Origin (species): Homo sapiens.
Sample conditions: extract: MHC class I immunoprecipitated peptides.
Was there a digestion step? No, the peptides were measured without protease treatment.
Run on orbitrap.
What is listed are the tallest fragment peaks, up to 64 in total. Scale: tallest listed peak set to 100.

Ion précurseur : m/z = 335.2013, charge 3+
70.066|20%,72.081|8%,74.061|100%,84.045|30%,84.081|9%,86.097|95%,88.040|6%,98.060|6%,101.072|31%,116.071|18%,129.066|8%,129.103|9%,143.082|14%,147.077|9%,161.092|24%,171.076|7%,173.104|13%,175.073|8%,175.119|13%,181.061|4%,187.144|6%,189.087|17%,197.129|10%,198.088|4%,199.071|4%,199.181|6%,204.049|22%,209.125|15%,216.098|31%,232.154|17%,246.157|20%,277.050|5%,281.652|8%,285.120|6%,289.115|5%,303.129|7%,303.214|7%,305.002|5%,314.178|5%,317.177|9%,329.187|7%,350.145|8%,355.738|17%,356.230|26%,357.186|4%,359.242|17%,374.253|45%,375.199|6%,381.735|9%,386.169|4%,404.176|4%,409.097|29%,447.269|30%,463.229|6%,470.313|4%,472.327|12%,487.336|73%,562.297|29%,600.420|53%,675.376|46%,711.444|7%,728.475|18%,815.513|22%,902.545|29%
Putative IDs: {"TSSQILARK": "99%"}
Modifications: none
Molecular formula: C42H78N14O14
Calculated mass: 1002.5822 Da
Precursor mass error: -0.1 ppm
Intensity explained: 59%
Backbone bonds with an ion: 8 of 8
Protein: Hairy/enhancer-of-split related with YRPW motif protein 1 (HEY1, Q9Y5J3)
Residues: 43-51
Measured neutral mass: 1002.582 Da
Labelled peaks: 74.061 [y1++], 84.045 [imm(Q-NH3)], 84.081 [imm(K-NH3)], 86.097 [imm(L/I)], 101.072 [imm(Q)], 129.103 [y1-H2O], 147.077 [internal SS-CO], 161.092 [a2], 171.076 [b2-H2O], 175.073 [internal SS], 189.087 [b2], 198.088 [internal SQ-H2O], 216.098 [internal SQ], 285.120 [internal SSQ-H2O], 303.129 [internal SSQ], 303.214 [y2], 356.230 [y6-NH3++], 374.253 [y3], 386.169 [b4-H2O], 404.176 [b4], 470.313 [y4-NH3], 487.336 [y4], 600.420 [y5], 728.475 [y6], 815.513 [y7], 902.545 [y8]